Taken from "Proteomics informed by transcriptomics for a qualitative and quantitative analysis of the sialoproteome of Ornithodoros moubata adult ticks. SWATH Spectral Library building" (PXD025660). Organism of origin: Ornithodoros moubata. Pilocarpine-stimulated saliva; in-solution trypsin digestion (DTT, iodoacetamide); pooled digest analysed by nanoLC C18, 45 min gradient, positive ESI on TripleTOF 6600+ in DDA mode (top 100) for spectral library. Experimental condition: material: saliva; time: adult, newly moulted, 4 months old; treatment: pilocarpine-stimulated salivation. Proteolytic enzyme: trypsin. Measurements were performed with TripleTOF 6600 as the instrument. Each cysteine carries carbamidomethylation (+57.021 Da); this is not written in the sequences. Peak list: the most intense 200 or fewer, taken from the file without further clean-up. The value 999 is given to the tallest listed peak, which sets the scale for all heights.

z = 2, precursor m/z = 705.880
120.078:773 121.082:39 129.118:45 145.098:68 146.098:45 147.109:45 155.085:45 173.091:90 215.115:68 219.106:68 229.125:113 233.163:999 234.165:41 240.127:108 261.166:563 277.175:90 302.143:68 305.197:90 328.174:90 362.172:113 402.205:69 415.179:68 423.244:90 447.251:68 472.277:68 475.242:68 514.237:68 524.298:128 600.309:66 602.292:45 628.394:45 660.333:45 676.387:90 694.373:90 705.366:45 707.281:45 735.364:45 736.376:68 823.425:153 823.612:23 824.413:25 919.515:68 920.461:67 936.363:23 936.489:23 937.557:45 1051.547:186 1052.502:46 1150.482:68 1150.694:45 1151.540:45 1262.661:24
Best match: LFVDIEGLTFEK
Confidence: confident
Modifications: none
Chemical formula: C67H103N13O20
Calculated mass: 1409.7442 Da
Species: Ornithodoros moubata
Order not fixed by the main ion series: L1-F2, G7-E11
Matched peaks:
mz,ion
147.109,y1 +K
694.373,y6
823.425,y7 +E
936.489,y8 +I
1051.547,y9 +D
261.166,b2 +LF
475.242,b4 +VD
676.387,y6-H2O
233.163,a2
447.251,a4
362.172,int FVD
415.179,int DIEG
120.078,immonium F
121.082,immonium F+i
234.165,a2+i